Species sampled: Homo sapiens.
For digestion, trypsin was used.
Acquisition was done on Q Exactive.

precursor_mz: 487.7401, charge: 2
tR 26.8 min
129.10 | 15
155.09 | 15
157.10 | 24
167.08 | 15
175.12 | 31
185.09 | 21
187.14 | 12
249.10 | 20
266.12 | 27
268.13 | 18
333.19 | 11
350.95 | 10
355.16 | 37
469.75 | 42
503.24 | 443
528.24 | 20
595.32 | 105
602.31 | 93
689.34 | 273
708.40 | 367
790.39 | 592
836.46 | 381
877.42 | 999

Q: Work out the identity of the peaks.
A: 175.12: y1, 503.24: y4, 602.31: y5, 689.34: y6, 790.39: y7, 877.42: y8, 185.09: b2, 167.08: b2-H2O, 268.13: b3-H2O, 355.16: b4-H2O, 157.10: a2

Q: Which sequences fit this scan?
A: PSTSVPC(cam)AR
Estimated probability: 0.99
Lower-ranked matches: none

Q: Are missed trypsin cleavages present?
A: No missed cleavages.

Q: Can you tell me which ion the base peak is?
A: The ion at m/z 877.42 is y8, corresponding to the last 8 residues (STSVPCAR), charge 1+.

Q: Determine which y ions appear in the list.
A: y1, y4, y5, y6, y7 and y8.